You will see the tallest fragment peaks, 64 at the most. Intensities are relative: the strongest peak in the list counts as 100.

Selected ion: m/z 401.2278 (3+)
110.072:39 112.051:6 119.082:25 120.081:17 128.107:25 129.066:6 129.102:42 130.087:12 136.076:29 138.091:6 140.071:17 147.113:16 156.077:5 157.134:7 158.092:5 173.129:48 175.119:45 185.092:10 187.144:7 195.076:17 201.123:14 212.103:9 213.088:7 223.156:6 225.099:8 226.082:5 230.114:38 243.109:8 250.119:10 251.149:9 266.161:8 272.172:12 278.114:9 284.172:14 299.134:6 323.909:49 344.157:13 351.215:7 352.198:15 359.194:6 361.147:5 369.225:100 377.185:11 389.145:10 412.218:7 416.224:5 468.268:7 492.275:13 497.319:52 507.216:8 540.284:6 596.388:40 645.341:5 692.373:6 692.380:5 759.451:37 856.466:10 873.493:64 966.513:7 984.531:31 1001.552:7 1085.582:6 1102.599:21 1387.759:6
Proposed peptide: VTQNYVKPPR [99%]
Modified residues: none
Calculated mass: 1200.6615 Da
Error: +0.1 ppm
Bond coverage: 9 of 9
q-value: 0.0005
Protein: SFRICE_007288 (LOC118263283, A0A2H1V2J8)
Protein positions: 252-261
Protein's organism: Spodoptera frugiperda
Stretches of unproven order: none
Peak annotations:
110.072 39 ?
112.051 6 ?
119.082 25 ?
120.081 17 ?
128.107 25 ?
129.066 6 ?
129.102 42 ?
130.087 12 ?
136.076 29 Y immonium
138.091 6 ?
140.071 17 ?
147.113 16 ?
156.077 5 ?
157.134 7 ?
158.092 5 y(1)-NH3
173.129 48 a(2)
175.119 45 y(1)
185.092 10 ?
187.144 7 ?
195.076 17 ?
201.123 14 b(2)
212.103 9 internal TQ-H2O
213.088 7 ?
223.156 6 ?
225.099 8 ?
226.082 5 ?
230.114 38 internal TQ
243.109 8 internal QN
250.119 10 internal NY-CO
251.149 9 ?
266.161 8 ?
272.172 12 y(2)
278.114 9 internal NY
284.172 14 ?
299.134 6 ?
323.909 49 ?
344.157 13 internal TQN
351.215 7 y(3)-H2O
352.198 15 y(3)-NH3
359.194 6 ?
361.147 5 ?
369.225 100 y(3)
377.185 11 ?
389.145 10 ?
412.218 7 ?
416.224 5 ?
468.268 7 ?
492.275 13 ?
497.319 52 y(4)
507.216 8 internal TQNY
540.284 6 ?
596.388 40 y(5)
645.341 5 ?
692.373 6 ?
692.380 5 ?
759.451 37 y(6)
856.466 10 y(7)-NH3
873.493 64 y(7)
966.513 7 ?
984.531 31 y(8)-NH3
1001.552 7 y(8)
1085.582 6 y(9)-NH3
1102.599 21 y(9)
1387.759 6 ?

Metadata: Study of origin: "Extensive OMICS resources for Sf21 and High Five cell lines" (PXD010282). Species in the dataset: Spodoptera frugiperda and Trichoplusia ni. Experimental condition: strain: Sf21; material: cells; extract: tryptic peptides, high pH reversed-phase prefractionated; method: MaxQuant Andromeda peak list, HCD FTMS. Proteolysis: trypsin. Charge deconvolution was applied to those fragments whose charge was readable.